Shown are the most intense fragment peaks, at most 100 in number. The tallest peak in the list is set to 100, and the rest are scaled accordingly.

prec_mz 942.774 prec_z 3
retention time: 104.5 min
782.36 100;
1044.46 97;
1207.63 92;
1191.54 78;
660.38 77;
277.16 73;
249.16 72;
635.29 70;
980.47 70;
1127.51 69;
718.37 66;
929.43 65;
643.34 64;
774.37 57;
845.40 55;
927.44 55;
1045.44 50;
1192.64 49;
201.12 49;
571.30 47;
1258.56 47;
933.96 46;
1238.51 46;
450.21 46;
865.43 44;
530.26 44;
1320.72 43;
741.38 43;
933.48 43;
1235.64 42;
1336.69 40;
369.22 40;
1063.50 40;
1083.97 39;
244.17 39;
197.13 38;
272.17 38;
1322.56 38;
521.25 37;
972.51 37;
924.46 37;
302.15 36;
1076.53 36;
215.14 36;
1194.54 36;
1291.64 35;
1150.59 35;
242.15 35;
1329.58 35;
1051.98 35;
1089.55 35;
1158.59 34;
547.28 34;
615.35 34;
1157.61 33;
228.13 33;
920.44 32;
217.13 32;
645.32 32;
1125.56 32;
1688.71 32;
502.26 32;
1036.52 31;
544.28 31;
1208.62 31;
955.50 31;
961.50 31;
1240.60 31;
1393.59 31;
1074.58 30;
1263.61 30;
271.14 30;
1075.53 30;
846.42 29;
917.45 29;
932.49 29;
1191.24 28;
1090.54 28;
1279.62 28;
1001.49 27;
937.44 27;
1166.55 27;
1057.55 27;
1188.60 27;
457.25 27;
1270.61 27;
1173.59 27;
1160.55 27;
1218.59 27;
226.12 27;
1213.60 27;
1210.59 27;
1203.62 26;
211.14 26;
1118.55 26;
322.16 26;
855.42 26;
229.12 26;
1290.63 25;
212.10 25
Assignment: LYVGNIPFGITEEAMM[Oxidation]DFFNAQM[Oxidation]R
Chance of being right: 0.55
Alternative assignments: LYVGNIPFGITEEAM[Oxidation]MDFFNAQM[Oxidation]R, probability 0.40
Fragment annotation, assuming the first:
249.16: a2
271.14: int VGN
277.16: b2
302.15: int PFG
322.16: y2
450.21: y3
457.25: y4-CH4SO
521.25: y4
530.26: b5-NH3
547.28: b5
571.30: y5-CH4SO
635.29: y5
643.34: b6-NH3
645.32: int PFGITE
660.38: b6
718.37: y6-CH4SO
782.36: y6
865.43: y7-CH4SO
929.43: y7
961.50: b9
1044.46: y8
1074.58: b10
1083.97: y18^2
1322.56: y10
1329.58: y11-CH4SO
1393.59: y11
1688.71: y14-CH4SO

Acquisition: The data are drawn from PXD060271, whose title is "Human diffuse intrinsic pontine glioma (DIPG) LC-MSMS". Sample from Homo sapiens. Digestion enzyme: trypsin. Spectra from Q Exactive HF, fragmentation method HCD.